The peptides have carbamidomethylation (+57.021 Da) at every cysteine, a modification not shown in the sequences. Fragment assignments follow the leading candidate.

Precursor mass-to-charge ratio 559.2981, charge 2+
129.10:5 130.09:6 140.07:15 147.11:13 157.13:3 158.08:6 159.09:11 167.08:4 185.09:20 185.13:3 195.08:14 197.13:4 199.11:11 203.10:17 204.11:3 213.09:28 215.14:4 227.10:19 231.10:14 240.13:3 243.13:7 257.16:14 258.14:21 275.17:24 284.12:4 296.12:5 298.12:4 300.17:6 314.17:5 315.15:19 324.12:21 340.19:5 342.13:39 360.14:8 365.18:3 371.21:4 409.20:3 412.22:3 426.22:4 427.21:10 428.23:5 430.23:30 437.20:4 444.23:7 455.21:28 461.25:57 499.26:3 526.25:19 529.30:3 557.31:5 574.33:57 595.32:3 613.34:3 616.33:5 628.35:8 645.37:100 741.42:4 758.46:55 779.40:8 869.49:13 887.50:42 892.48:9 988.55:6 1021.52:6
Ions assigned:
147.11: y1+
275.17: y2+
461.25: y3+
574.33: y4+
645.37: y5+
758.46: y6+
887.50: y7+
988.55: y8+
231.10: b2+
360.14: b3+
129.10: y1-H2O+
130.09: y1-NH3+
257.16: y2-H2O+
258.14: y2-NH3+
444.23: y3-NH3+
557.31: y4-NH3+
628.35: y5-NH3+
869.49: y7-H2O+
213.09: b2-H2O+
342.13: b3-H2O+
455.21: b4-H2O+
526.25: b5-H2O+
203.10: a2+
157.13: internal LA-CO
185.13: internal LA
215.14: internal EL-CO
243.13: internal EL
300.17: internal LW
314.17: internal ELA
315.15: internal WQ
371.21: internal ALW
428.23: internal LWQ
499.26: internal ALWQ
159.09: immonium W
ID: ETELALWQK
Confidence in the match: high
Next best: none
Modified residues: none | Calculated mass: 1116.5815 Da | Precursor mass error: +0.1 ppm | Bonds covered: 8 of 8 | Precursor neutral mass: 1116.582 Da

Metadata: Organisms in this study: Spodoptera frugiperda and Trichoplusia ni. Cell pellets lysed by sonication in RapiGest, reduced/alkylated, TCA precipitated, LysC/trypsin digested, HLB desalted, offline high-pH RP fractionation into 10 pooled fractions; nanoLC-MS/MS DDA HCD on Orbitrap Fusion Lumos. Sample details: strain: High Five; material: cells; extract: tryptic peptides, high pH reversed-phase prefractionated; method: MaxQuant Andromeda peak list, HCD FTMS. Enzymatic digestion was performed using trypsin. Fragment peaks have been charge-reduced to 1+ wherever their charge could be determined.